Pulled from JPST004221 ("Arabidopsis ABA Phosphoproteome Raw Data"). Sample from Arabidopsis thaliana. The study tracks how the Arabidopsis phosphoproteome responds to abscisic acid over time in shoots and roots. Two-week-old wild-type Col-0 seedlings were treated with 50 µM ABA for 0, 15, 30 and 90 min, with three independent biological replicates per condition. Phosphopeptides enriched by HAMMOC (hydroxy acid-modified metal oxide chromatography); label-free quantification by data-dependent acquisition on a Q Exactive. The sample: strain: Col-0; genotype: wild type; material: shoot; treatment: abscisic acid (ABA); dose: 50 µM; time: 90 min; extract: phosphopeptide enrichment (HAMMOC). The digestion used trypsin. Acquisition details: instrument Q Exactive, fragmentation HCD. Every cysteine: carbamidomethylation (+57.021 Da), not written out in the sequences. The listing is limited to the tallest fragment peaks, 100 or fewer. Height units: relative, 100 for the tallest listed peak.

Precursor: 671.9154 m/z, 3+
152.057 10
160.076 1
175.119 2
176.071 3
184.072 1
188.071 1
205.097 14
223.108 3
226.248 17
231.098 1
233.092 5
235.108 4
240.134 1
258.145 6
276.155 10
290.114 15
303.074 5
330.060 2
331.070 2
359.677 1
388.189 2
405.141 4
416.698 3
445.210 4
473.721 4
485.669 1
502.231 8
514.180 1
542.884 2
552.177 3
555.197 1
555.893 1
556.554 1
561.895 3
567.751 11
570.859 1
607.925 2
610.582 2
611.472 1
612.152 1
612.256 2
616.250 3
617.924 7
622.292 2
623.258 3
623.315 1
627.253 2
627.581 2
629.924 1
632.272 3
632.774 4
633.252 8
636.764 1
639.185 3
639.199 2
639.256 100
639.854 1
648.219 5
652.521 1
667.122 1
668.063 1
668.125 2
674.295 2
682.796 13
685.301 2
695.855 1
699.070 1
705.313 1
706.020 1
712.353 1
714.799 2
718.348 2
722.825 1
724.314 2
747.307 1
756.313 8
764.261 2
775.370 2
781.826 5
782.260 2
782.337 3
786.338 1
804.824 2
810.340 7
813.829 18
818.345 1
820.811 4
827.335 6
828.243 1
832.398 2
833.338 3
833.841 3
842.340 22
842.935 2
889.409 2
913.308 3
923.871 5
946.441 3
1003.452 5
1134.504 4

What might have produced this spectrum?
S(ph)YGDM(ox)TEMGGGGGGGGRDEK - 0.99

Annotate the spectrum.
m/z 639.256: precursor-H3PO4+++
m/z 842.340: y18++
m/z 813.829: y17++
m/z 290.114: b3-H3PO4
m/z 682.796: y15++
m/z 567.751: y13++
m/z 276.155: y2
m/z 502.231: y12++
m/z 756.313: y16++
m/z 810.340: y18-CH4SO++
m/z 258.145: y2-H2O
m/z 303.074: a2
m/z 1003.452: y12
m/z 233.092: b2-H3PO4
m/z 781.826: y17-CH4SO++
m/z 923.871: y19++
m/z 820.811: b18-H3PO4++
m/z 405.141: b4-H3PO4
m/z 445.210: y10++
m/z 473.721: y11++
m/z 1134.504: y13
m/z 632.774: y14++ isotope
m/z 561.895: y18+++
m/z 616.250: y19+++
m/z 632.272: y14++
m/z 833.841: y18-H2O++ isotope
m/z 833.338: y18-H2O++
m/z 552.177: b5-H3PO4
m/z 946.441: y11
m/z 416.698: y9++
m/z 913.308: b8-H3PO4
m/z 718.348: y7
m/z 775.370: y8
m/z 388.189: y8++
m/z 724.314: y16-CH4SO++
m/z 889.409: y10
m/z 782.260: b7-H3PO4
m/z 331.070: b2
m/z 804.824: y17-H2O++
m/z 832.398: y9
m/z 542.884: y17+++
m/z 747.307: y16-H2O++
m/z 359.677: y7++
m/z 231.098: internal TE